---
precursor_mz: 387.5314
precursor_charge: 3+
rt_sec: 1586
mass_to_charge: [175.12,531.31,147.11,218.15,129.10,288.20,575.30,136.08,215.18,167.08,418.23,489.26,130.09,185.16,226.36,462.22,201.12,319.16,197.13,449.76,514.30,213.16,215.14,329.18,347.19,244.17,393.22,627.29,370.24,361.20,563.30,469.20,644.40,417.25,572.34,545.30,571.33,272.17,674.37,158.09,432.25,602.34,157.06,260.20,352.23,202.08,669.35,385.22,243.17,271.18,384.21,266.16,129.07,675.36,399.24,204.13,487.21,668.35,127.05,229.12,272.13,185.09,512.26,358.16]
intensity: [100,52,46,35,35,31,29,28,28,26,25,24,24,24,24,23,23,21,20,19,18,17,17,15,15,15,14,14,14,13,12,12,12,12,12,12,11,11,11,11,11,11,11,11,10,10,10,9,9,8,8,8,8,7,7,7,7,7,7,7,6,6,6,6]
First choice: TGAEGAVLDEAK (99%)
Chemical formula: C48H81N13O20
Intensity explained: 26%
Measured neutral mass: 1159.572 Da
Stretches of unproven order: T1-A6
Fragment ions:
y1-18	129.10
y1-17	130.09
y1	147.11
y2-17	201.12
y2	218.15
y3-18	329.18
y3	347.19
int. LDE	358.16
y4	462.22
b6-18	469.20
b6	487.21
y5	575.30
y6	674.37

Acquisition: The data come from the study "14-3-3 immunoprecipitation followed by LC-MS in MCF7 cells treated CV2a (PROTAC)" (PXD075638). The sample comes from Homo sapiens. Pan-14-3-3 antibody immunoprecipitation from 1 mg lysate on protein A/G magnetic beads, on-bead trypsin digestion, C18 desalting; nanoLC C18 50 cm, 68 min gradient, Orbitrap Exploris 480, DDA HCD positive mode. Experimental condition: strain: MCF7; material: cells; extract: pan-14-3-3 immunoprecipitation. Digestion was done with trypsin. These are HCD spectra acquired on Orbitrap Exploris 480.